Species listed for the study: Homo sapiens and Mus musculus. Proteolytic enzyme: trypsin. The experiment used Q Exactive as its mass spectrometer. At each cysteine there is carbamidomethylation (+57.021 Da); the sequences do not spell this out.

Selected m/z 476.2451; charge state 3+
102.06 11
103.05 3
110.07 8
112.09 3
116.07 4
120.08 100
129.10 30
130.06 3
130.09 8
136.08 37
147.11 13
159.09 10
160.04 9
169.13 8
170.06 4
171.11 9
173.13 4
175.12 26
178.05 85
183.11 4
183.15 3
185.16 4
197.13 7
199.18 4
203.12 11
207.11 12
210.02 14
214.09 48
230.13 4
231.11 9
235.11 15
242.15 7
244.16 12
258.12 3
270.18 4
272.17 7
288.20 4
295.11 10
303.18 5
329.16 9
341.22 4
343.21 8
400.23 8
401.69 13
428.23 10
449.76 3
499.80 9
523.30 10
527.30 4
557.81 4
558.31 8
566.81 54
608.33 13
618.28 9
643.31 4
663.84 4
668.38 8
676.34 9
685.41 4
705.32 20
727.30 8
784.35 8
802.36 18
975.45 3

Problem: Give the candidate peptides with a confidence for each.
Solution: FM(+15.99)SFVNPLSGRR
Conf.: confident, 99%

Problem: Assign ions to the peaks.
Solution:
- 120.08: F immonium
- 566.81: y10++
- 175.12: y1
- 523.30: y9++
- 295.11: b2
- 231.11: b2-CH4SO
- 343.21: y6++
- 400.23: y7++
- 558.31: y10-NH3++
- 668.38: y6-NH3
- 557.81: y10-H2O++
- 685.41: y6
- 449.76: y8++
- 112.09: R-NH3 immonium

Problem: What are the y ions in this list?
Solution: y1, y6, y7, y8, y9 and y10.